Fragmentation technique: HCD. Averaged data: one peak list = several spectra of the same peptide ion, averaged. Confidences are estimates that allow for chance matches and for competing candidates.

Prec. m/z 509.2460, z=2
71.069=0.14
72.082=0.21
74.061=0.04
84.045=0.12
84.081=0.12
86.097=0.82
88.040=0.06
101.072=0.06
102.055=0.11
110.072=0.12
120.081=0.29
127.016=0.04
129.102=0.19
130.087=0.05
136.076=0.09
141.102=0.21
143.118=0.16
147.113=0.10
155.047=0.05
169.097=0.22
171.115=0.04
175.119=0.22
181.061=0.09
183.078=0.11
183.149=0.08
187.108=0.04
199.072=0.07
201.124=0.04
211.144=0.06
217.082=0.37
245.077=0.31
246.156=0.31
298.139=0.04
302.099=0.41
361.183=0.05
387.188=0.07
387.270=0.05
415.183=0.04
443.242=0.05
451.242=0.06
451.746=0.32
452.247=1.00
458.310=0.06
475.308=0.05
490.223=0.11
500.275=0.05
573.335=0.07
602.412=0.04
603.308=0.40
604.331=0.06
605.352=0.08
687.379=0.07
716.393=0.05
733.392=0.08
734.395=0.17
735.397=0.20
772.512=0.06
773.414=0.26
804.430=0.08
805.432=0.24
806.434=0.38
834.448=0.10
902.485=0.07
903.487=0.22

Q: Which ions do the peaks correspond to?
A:
175.119	y1
246.156	y2
361.183	y3
490.223	y4
603.308	y5
716.393	y6
773.414	y7
245.077	b2
302.099	b3
415.183	b4
88.040	a1
217.082	a2
387.188	a4
84.045	imm(E-18)
86.097	imm(L/I)
102.055	imm(E)

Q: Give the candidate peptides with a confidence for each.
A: DEGIIEDAR - secure

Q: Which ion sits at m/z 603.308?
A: That peak, m/z 603.308, is y5: the last 5 residues (IEDAR), charge 1+.

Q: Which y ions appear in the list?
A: y1, y2, y3, y4, y5, y6 and y7.